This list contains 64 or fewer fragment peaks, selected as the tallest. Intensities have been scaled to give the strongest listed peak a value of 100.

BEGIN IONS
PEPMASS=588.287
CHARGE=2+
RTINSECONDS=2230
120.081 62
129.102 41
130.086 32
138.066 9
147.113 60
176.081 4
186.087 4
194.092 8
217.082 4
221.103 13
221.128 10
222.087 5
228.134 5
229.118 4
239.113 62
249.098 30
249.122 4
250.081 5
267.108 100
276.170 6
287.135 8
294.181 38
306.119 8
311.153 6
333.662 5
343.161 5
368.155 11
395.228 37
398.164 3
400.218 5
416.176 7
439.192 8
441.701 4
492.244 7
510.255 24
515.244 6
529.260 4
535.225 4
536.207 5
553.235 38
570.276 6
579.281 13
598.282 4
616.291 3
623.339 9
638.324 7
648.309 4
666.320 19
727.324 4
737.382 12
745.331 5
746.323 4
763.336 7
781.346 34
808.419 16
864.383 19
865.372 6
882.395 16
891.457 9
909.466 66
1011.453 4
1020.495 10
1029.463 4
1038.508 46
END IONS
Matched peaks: 147.113 [y1], 294.181 [y2], 395.228 [y3], 510.255 [y4], 623.339 [y5], 737.382 [y6], 808.419 [y7], 909.466 [y8], 1038.508 [y9], 267.108 [b2], 368.155 [b3], 439.192 [b4], 553.235 [b5], 666.320 [b6], 333.662 [b6 2+], 781.346 [b7], 882.395 [b8], 441.701 [b8 2+], 1029.463 [b9], 129.102 [y1-H2O], 130.086 [y1-NH3], 276.170 [y2-H2O], 492.244 [y4-H2O], 891.457 [y8-H2O], 1020.495 [y9-H2O], 249.098 [b2-H2O], 535.225 [b5-H2O], 536.207 [b5-NH3], 648.309 [b6-H2O], 763.336 [b7-H2O], 864.383 [b8-H2O], 865.372 [b8-NH3], 1011.453 [b9-H2O], 239.113 [a2], 638.324 [a6], 579.281 [p-H2O 2+], 186.087 [internal AN], 217.082 [internal DT], 221.128 [internal TF-CO], 228.134 [internal NI], 229.118 [internal ID], 249.122 [internal TF], 287.135 [internal TAN], 343.161 [internal NID], 400.218 [internal TANI], 416.176 [internal ETAN], 120.081 [imm F]
Best hit: HETANIDTFK, firm, 99%
Mods: none
Chemical formula: C51H78N14O18
Share of listed intensity explained: 90%
Neutral mass: 1174.559 Da
Order taken from the database: none

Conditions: The material is from Marchantia polymorpha. The peptides come from proteins digested with trypsin. The instrument was Orbitrap Exploris 480, and the fragmentation method was HCD.